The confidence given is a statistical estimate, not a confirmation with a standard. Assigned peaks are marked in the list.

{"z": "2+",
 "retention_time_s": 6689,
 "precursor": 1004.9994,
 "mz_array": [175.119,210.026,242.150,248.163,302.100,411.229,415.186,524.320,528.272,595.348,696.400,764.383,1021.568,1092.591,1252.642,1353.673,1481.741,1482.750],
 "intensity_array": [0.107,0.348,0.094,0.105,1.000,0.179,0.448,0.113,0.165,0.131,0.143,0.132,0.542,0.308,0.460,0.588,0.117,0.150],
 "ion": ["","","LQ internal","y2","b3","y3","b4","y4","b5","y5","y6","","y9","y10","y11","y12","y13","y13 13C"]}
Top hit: N[Deamidated]GEILQTC[Carbamidomethyl]APEVTALYTK [almost certain]
Calculated monoisotopic mass: 2007.9823 Da
Bonds covered: 12 of 17
Observed mass: 2007.984 Da

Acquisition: Protein cleavage by trypsin. Run on Q Exactive.